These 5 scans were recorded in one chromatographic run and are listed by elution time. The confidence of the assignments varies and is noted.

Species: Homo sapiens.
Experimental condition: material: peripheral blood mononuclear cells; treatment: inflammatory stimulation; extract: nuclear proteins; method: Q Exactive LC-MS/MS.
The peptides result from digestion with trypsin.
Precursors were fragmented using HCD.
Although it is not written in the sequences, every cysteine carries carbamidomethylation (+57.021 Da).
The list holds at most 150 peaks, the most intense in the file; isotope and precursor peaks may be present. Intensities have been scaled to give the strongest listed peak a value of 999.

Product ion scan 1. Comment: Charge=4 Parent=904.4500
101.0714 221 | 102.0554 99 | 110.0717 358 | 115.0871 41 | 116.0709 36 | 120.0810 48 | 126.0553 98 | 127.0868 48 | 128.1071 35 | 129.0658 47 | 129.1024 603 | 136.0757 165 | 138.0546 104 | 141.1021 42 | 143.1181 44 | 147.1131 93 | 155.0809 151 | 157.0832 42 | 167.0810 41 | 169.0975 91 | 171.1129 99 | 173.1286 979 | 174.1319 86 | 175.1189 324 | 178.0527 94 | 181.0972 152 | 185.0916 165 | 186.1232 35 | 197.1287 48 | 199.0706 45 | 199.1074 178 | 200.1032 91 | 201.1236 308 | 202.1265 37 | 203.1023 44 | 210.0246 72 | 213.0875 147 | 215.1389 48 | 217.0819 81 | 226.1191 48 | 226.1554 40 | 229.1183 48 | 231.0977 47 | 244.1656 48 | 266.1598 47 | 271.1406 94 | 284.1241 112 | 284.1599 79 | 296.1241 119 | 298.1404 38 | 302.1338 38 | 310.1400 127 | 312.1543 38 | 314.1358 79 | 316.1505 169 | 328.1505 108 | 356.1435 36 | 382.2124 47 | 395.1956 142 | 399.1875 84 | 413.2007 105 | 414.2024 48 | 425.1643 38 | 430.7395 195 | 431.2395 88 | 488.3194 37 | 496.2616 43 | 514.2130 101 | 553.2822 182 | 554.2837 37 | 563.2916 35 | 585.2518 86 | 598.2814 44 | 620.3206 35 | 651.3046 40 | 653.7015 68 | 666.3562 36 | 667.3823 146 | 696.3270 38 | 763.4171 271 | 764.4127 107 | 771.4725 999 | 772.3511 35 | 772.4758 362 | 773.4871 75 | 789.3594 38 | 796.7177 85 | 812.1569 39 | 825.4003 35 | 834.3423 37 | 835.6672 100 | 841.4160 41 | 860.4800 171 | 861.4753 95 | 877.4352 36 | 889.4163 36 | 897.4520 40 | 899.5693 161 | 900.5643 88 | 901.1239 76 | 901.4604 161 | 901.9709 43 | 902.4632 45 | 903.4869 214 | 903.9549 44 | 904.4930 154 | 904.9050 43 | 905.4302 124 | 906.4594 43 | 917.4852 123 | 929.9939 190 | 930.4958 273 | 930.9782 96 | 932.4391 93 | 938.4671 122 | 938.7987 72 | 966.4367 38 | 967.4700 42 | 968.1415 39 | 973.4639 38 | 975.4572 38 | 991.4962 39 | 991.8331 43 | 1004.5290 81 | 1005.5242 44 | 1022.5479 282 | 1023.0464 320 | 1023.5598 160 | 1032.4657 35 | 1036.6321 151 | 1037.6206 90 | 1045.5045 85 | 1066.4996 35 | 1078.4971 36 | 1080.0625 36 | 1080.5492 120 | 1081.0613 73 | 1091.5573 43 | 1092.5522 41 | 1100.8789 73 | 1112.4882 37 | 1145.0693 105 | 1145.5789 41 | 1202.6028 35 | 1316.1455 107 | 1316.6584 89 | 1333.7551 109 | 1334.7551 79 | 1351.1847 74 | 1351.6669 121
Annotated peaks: 175.1189 (y1); 488.3194 (y4); 771.4725 (y7); 899.5693 (y8); 1036.6321 (y9); 1333.7551 (y12); 667.3823 (y12 2+); 929.9939 (y17 2+); 1022.5479 (y19 2+); 1080.0625 (y20 2+); 877.4352 (y25 3+); 1351.1847 (y26 2+); 901.1239 (y26 3+); 201.1236 (b2); 316.1505 (b3); 413.2007 (b4); 298.1404 (b3-H2O); 395.1956 (b4-H2O); 696.3270 (b7-H2O); 173.1286 (a2); 271.1406 (internal AAQ); 284.1241 (internal GPE); 284.1599 (internal PSV); 296.1241 (internal DPT-H2O); 302.1338 (internal TEA); 310.1400 (internal PTE-H2O); 312.1543 (internal VDP); 314.1358 (internal DPT); 328.1505 (internal PTE); 399.1875 (internal PTEA); 563.2916 (internal PAEHK); 598.2814 (internal PTEAAQ); 101.0714 (immonium Q); 102.0554 (immonium E); 110.0717 (immonium H); 174.1319 (a2 iso1); 202.1265 (b2 iso1); 414.2024 (b4 iso1); 772.4758 (y7 iso1); 901.4604 (y26 3+ iso1); 930.4958 (y17 2+ iso1); 1023.0464 (y19 2+ iso1); 1334.7551 (y12 iso1)
Possible identities: {"TVDPTEAAQAGGLDEDGKGPEQNPAEHKPSVIVTR selected as M+1": "90%"}
Mods: none; Matched intensity: 46%; Organism: Homo sapiens

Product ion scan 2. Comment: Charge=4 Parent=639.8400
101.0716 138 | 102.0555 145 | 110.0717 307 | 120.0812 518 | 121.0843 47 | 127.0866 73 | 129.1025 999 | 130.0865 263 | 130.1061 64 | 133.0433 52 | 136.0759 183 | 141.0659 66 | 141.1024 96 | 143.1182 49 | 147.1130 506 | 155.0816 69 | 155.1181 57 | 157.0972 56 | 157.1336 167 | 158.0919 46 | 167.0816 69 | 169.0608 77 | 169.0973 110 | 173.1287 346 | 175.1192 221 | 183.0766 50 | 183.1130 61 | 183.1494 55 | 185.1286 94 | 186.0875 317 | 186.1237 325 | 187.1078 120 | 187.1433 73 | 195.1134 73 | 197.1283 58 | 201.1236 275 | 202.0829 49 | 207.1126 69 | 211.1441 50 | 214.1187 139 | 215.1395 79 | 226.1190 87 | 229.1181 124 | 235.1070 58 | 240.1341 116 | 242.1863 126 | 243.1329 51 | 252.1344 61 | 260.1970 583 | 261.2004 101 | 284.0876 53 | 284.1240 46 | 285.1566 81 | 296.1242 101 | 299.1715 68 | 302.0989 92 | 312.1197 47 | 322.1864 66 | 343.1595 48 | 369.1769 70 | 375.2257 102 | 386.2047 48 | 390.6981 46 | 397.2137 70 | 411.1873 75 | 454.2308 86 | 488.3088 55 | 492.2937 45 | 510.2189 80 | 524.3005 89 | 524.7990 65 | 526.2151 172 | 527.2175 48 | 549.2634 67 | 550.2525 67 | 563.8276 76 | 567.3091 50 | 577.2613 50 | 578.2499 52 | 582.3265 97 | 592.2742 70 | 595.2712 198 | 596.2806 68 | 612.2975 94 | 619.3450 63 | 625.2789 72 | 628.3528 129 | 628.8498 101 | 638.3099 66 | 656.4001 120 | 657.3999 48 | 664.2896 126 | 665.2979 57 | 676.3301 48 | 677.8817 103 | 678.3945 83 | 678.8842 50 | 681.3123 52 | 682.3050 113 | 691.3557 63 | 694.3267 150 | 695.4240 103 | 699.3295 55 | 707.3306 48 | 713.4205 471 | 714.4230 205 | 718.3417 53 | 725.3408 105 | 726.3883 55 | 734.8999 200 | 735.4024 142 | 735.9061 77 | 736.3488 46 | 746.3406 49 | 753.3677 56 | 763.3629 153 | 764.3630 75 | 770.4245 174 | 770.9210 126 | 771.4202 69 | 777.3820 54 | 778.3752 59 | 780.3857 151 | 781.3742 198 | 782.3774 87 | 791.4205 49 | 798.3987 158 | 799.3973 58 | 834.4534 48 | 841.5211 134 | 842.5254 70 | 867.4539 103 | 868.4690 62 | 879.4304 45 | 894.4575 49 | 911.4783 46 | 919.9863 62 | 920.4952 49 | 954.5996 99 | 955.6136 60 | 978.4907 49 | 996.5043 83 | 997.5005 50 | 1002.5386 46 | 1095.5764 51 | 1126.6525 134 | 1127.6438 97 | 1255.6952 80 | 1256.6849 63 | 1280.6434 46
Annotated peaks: 147.1130 (y1); 260.1970 (y2); 375.2257 (y3); 488.3088 (y4); 656.4001 (y6); 713.4205 (y7); 841.5211 (y8); 954.5996 (y9); 1126.6525 (y11); 563.8276 (y11 2+); 1255.6952 (y12); 628.3528 (y12 2+); 677.8817 (y13 2+); 734.8999 (y14 2+); 770.4245 (y15 2+); 129.1025 (y1-H2O); 130.0865 (y1-NH3); 242.1863 (y2-H2O); 619.3450 (y12-H2O 2+); 726.3883 (y14-NH3 2+); 707.3306 (b13-NH3 2+); 226.1190 (internal GPA); 284.0876 (internal EGD-H2O); 285.1566 (internal ANV); 299.1715 (internal LAN); 302.0989 (internal EGD); 343.1595 (internal NVE); 386.2047 (internal SLAN); 102.0555 (immonium E); 130.1061 (y1-H2O iso1); 261.2004 (y2 iso1); 628.8498 (y12 2+ iso1); 657.3999 (y6 iso1); 714.4230 (y7 iso1); 735.4024 (y14 2+ iso1); 735.9061 (y14 2+ iso2); 770.9210 (y15 2+ iso1); 771.4202 (y15 2+ iso2); 842.5254 (y8 iso1)
Possible identities: {"(ac)-M(ox)KGEVDVSLANVEGDLKGPALDIK": "90%"}
Mods: acetylation on the N-terminus and oxidation on M1; Matched intensity: 37%; Organism: Homo sapiens

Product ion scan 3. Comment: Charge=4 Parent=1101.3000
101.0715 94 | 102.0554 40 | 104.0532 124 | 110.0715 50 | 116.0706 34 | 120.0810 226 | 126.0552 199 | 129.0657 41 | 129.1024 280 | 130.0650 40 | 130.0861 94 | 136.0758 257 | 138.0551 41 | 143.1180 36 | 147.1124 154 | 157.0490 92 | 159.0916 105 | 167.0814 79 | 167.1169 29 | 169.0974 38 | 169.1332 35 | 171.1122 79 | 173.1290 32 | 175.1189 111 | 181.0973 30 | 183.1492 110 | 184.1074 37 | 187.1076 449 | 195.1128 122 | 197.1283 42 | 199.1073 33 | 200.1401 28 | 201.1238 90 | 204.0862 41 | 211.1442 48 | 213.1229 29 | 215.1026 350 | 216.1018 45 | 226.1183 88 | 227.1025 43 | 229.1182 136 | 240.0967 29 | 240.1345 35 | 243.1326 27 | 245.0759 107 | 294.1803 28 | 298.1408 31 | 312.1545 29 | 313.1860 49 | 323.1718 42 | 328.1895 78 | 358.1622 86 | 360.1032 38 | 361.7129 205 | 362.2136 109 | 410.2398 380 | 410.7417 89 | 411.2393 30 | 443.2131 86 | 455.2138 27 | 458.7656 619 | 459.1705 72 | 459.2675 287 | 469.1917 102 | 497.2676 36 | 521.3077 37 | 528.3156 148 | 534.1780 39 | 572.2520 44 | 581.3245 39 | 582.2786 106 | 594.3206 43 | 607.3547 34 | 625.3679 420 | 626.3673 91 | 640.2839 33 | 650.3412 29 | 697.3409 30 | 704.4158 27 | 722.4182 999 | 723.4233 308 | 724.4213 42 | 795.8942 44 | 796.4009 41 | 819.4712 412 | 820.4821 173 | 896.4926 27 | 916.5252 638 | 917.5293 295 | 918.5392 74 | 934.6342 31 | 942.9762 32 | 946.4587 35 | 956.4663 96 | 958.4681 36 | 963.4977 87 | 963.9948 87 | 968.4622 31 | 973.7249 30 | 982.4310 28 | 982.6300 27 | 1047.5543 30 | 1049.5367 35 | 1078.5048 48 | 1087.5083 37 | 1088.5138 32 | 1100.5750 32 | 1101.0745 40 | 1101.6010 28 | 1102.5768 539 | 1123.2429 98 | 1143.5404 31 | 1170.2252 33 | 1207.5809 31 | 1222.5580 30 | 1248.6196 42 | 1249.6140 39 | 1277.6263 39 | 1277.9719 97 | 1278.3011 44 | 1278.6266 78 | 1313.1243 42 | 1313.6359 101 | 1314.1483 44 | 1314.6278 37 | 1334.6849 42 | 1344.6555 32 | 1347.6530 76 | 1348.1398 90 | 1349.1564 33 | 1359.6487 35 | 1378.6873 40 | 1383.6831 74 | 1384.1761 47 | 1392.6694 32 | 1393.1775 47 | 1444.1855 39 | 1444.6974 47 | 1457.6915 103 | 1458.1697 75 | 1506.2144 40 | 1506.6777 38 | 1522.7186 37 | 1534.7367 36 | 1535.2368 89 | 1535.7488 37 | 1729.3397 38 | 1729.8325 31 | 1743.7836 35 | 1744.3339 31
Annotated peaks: 147.1124 (y1); 528.3156 (y5); 625.3679 (y6); 313.1860 (y6 2+); 722.4182 (y7); 361.7129 (y7 2+); 819.4712 (y8); 410.2398 (y8 2+); 916.5252 (y9); 458.7656 (y9 2+); 1047.5543 (y10); 1334.6849 (y13); 215.1026 (b2); 328.1895 (b3); 443.2131 (b4); 572.2520 (b5); 129.1024 (y1-H2O); 130.0861 (y1-NH3); 594.3206 (y12-H2O 2+); 187.1076 (a2); 167.1169 (internal PP-CO); 183.1492 (internal PI-CO); 195.1128 (internal PP); 199.1073 (internal EP-CO); 201.1238 (internal ID-CO); 211.1442 (internal PI); 226.1183 (internal PQ); 227.1025 (internal EP); 229.1182 (internal ID); 243.1326 (internal IE); 245.0759 (internal DE); 323.1718 (internal PPQ); 358.1622 (internal IDE); 455.2138 (internal IDEP); 101.0715 (immonium Q); 102.0554 (immonium E); 104.0532 (immonium M); 362.2136 (y7 2+ iso1); 410.7417 (y8 2+ iso1); 411.2393 (y8 2+ iso2); 459.2675 (y9 2+ iso1); 626.3673 (y6 iso1); 723.4233 (y7 iso1); 724.4213 (y7 iso2); 917.5293 (y9 iso1); 918.5392 (y9 iso2)
Possible identities: {"DVIDEPIIEEPSRLQESVMEASRTNIDESAMPPPPPQGVK selected as M+1": "75%", "DVIDEPIIEEPSRLQESVMEASRTN(deam)IDESAMPPPPPQGVK": "5%", "DVIDEPIIEEPSRLQ(deam)ESVMEASRTNIDESAMPPPPPQGVK": "5%"}
Organism: Homo sapiens

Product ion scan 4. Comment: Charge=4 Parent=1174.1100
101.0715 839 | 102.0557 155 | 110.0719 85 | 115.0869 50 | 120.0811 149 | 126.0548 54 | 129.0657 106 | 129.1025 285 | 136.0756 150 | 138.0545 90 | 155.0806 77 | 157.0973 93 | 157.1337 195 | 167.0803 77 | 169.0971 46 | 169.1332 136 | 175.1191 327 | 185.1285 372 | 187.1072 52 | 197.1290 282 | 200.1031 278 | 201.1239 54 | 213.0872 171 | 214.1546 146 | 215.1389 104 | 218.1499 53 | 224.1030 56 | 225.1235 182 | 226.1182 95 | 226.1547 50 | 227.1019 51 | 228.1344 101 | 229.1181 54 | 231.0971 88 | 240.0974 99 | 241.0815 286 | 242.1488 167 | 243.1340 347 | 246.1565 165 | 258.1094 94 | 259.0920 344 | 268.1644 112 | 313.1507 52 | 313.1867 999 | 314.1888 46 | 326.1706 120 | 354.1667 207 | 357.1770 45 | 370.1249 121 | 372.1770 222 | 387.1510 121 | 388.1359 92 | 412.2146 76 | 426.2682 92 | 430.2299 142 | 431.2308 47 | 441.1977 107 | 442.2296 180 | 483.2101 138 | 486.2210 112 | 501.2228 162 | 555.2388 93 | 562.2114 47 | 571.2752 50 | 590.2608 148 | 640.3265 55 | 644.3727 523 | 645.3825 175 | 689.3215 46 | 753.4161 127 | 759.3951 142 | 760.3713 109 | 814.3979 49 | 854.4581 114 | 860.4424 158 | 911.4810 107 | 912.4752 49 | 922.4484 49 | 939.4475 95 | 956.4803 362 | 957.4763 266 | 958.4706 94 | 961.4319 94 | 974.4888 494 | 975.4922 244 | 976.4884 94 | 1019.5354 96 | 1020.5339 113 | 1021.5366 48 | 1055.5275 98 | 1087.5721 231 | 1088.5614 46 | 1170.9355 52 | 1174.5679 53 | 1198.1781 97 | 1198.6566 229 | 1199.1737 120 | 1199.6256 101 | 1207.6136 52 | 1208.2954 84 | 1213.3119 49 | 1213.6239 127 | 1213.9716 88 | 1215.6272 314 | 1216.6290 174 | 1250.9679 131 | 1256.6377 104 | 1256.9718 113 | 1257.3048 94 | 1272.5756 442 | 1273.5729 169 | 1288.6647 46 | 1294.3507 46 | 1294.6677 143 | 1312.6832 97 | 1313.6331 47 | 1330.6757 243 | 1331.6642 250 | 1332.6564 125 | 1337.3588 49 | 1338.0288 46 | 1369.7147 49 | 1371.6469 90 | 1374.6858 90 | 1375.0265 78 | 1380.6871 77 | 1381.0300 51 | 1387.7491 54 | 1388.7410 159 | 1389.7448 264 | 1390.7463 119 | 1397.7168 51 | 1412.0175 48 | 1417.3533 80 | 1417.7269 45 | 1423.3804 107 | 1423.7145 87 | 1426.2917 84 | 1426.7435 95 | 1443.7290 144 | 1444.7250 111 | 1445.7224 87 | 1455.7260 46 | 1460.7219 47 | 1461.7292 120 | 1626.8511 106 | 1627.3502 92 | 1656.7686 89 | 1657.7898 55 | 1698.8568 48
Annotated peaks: 175.1191 (y1); 644.3727 (y5); 759.3951 (y6); 860.4424 (y7); 974.4888 (y8); 1087.5721 (y9); 1215.6272 (y10); 1330.6757 (y11); 1443.7290 (y12); 1198.1781 (y20 2+); 1312.6832 (y22 2+); 1213.3119 (y31 3+); 1460.7219 (y37 3+); 185.1285 (b2); 313.1867 (b3); 426.2682 (b4); 1055.5275 (b9); 1313.6331 (b11); 956.4803 (y8-H2O); 1426.7435 (y12-NH3); 157.1337 (a2); 354.1667 (internal LEE-H2O); 357.1770 (internal QID); 370.1249 (internal EEE-H2O); 372.1770 (internal LEE); 387.1510 (internal EEQ); 388.1359 (internal EEE); 442.2296 (internal AQLE); 101.0715 (immonium Q); 102.0557 (immonium E); 314.1888 (b3 iso1); 957.4763 (y8-H2O iso1); 975.4922 (y8 iso1); 976.4884 (y8 iso2); 1216.6290 (y10 iso1); 1444.7250 (y12 iso1); 1445.7224 (y12 iso2)
Possible identities: {"IAQLEEELEEEQGNTELINDRLKKANLQIDQINTDLNLER selected as M+1": "70%", "IAQLEEELEEEQGNTELINDRLKKAN(deam)LQIDQINTDLNLER": "5%", "IAQLEEELEEEQGNTELIN(deam)DRLKKANLQIDQINTDLNLER": "5%"}
Organism: Homo sapiens

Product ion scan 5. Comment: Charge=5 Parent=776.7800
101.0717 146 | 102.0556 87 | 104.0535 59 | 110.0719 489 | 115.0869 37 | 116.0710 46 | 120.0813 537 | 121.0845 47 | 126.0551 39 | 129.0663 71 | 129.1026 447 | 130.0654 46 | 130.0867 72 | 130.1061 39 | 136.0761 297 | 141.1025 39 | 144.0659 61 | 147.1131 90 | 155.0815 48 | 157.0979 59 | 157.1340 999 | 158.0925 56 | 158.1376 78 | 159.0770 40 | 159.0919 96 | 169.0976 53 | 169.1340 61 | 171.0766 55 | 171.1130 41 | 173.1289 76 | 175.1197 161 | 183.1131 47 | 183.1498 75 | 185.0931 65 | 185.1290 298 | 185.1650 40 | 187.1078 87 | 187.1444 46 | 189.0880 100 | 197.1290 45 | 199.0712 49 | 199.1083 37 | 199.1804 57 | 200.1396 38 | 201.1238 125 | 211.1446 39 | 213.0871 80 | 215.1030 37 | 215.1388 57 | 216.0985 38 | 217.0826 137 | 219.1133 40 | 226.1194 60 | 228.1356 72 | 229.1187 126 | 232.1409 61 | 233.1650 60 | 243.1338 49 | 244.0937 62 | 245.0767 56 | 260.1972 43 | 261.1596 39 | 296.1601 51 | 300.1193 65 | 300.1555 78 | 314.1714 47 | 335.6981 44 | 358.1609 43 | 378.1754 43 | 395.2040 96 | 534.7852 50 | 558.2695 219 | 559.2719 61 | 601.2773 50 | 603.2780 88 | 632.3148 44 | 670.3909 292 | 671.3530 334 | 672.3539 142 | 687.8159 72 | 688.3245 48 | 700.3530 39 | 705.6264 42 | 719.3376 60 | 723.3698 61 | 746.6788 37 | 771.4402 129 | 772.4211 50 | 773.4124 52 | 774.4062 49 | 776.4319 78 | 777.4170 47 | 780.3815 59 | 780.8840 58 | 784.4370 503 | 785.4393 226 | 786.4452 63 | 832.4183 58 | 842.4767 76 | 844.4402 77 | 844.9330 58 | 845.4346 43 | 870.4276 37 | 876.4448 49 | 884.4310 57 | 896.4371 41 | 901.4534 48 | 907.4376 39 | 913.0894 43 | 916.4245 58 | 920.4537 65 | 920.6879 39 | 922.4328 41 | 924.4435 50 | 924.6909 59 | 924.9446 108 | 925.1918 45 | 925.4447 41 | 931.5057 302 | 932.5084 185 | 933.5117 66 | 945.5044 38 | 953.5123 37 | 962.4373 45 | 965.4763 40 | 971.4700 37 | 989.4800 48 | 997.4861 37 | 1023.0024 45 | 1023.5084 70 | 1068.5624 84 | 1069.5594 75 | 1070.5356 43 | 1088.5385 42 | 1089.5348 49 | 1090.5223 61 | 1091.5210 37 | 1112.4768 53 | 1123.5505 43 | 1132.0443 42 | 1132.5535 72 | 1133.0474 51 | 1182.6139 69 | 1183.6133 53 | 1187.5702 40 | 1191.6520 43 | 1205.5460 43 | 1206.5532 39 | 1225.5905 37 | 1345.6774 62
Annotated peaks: 175.1197 (y1); 232.1409 (y2); 395.2040 (y3); 558.2695 (y4); 671.3530 (y5); 784.4370 (y6); 931.5057 (y7); 1068.5624 (y8); 534.7852 (y8 2+); 1182.6139 (y9); 1345.6774 (y10); 780.3815 (y12 2+); 844.4402 (y13 2+); 1023.0024 (y16 2+); 1088.5385 (y17 2+); 1132.0443 (y18 2+); 185.1290 (b2); 300.1555 (b3); 158.0925 (y1-NH3); 378.1754 (y3-NH3); 1187.5702 (y19-NH3 2+); 157.1340 (a2); 187.1078 (internal DV-CO); 189.0880 (internal DT-CO); 199.0712 (internal DT-H2O); 200.1396 (internal VQ-CO); 201.1238 (internal LD-CO); 215.1030 (internal DV); 215.1388 (internal EL-CO); 216.0985 (internal QS); 217.0826 (internal DT); 228.1356 (internal VQ); 229.1187 (internal LD); 233.1650 (internal FL-CO); 243.1338 (internal EL); 245.0767 (internal DE); 261.1596 (internal FL); 358.1609 (internal DEL); 101.0717 (immonium Q); 102.0556 (immonium E); 104.0535 (immonium M); 110.0719 (immonium H); 120.0813 (immonium F); 136.0761 (immonium Y); 121.0845 (immonium F iso1); 158.1376 (a2 iso1); 559.2719 (y4 iso1); 672.3539 (y5 iso1); 780.8840 (y12 2+ iso1); 785.4393 (y6 iso1); 786.4452 (y6 iso2); 932.5084 (y7 iso1); 933.5117 (y7 iso2); 1023.5084 (y16 2+ iso1); 1069.5594 (y8 iso1); 1132.5535 (y18 2+ iso1); 1133.0474 (y18 2+ iso2); 1183.6133 (y9 iso1)
Possible identities: {"ALDTTDMERLKDVQSMDELKDVYNHFLLYYGR selected as M+1": "85%"}
Mods: none; Matched intensity: 58%; Organism: Homo sapiens